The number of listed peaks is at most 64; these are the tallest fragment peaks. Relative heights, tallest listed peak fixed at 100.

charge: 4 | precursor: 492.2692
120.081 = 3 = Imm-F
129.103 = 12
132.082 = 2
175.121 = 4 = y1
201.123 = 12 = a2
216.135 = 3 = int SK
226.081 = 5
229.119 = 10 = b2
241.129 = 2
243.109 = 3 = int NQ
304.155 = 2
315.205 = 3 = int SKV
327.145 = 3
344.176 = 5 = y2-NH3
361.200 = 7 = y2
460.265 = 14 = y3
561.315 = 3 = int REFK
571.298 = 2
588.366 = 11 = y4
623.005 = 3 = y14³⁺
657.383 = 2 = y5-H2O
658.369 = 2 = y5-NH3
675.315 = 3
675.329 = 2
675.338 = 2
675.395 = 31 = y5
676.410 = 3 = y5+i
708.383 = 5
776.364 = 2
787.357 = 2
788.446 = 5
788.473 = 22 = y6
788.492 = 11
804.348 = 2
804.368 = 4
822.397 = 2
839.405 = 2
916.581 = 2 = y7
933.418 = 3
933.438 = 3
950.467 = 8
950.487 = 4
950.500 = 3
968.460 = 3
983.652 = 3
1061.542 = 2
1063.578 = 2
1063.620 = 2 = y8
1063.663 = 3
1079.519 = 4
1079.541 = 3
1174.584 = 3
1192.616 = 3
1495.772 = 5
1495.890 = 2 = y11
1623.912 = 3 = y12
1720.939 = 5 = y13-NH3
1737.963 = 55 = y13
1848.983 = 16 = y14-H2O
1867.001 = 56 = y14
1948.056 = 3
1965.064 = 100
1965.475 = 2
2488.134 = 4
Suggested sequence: VENQFREFKLSKVWR
Estimated probability: 99%
Mods: none | Chemical formula: C91H140N26O23 | Calculated mass: 1965.0585 Da | Precursor mass error: -5.5 ppm | Intensity explained: 55% | Bonds covered: 12 of 14 | Protein match: Transferrin receptor protein 1 (TFRC, P02786) | Protein positions: 169-183 | Species: Homo sapiens | Order not shown by the fragments: F5-E7

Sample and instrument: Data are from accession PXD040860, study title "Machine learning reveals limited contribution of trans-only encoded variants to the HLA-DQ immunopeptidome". The sample was obtained from Homo sapiens. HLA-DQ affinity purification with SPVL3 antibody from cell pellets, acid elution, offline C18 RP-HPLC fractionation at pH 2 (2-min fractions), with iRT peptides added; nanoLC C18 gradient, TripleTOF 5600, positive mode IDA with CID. Recorded for this sample: run type: fraction series; strain: IHW09100; material: HLA-homozygous B lymphoblastoid cells; medium: RPMI with 15% fetal bovine serum and sodium pyruvate; extract: HLA-DQ-bound peptides (SPVL3 antibody affinity eluate); fraction: RP-HPLC fraction 22. Enzyme: none (no digestion step). Which instrument? TripleTOF 5600.